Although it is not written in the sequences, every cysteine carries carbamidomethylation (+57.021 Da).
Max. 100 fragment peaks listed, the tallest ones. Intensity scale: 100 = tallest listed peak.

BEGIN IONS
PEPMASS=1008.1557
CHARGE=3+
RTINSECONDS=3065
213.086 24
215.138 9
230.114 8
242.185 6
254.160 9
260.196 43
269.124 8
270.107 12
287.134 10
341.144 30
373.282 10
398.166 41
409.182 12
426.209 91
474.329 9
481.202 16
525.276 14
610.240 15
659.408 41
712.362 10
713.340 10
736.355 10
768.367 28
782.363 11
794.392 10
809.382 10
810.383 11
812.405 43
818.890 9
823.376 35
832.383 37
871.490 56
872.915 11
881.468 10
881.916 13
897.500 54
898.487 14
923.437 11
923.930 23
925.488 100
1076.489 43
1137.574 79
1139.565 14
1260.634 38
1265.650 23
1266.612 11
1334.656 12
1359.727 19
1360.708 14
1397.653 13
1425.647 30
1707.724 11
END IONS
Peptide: RPGDVWTLPDQCHTVTCQPDGQTLLK [99%]
Calculated monoisotopic mass: 3021.4437 Da
Precursor error: +0.5 ppm
Cleavages seen: 15 of 25
From protein: von Willebrand factor (VWF, P04275)
Stretches of unproven order: R1-P2, G3-D4, W6-T7, P9-D10, H13-T14, T16-Q18, P19-D20, G21-Q22, L25-K26
Ion assignments: 213.086 -> internal PD, 215.138 -> internal TL, 230.114 -> internal QT, 242.185 -> y2-H2O, 254.160 -> b2, 260.196 -> y2, 269.124 -> internal GQT-H2O, 270.107 -> internal PGD, 287.134 -> internal GQT, 341.144 -> internal PDQ, 373.282 -> y3, 398.166 -> internal QPDG, 409.182 -> b4-NH3, 426.209 -> b4, 474.329 -> y4, 525.276 -> b5, 659.408 -> y6, 713.340 -> b12++, 794.392 -> b7-H2O, 812.405 -> b7, 823.376 -> b14-H2O++, 832.383 -> b14++, 871.490 -> y8, 872.915 -> b15-H2O++, 881.916 -> b15++, 897.500 -> a8, 923.437 -> b16-H2O++, 923.930 -> b16-NH3++, 925.488 -> b8, 1076.489 -> b18++, 1137.574 -> b10, 1260.634 -> y11, 1265.650 -> b11, 1397.653 -> a12, 1425.647 -> b12

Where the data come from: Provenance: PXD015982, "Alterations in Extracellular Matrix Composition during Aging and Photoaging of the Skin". The material is from Homo sapiens. The study examines how intrinsic aging and photoaging change the proteomic composition of the human dermal extracellular matrix. Skin from six donors in two groups (likely young and aged) was sampled at the hip, the inner arm (sun-protected) and the forearm (sun-exposed). Each sample was split into sequential cellular, soluble ECM and insoluble ECM fractions, which were analysed separately. The sample: material: skin, inner arm (sun-protected). Digestion enzyme: trypsin. Instrument: LTQ Orbitrap Velos.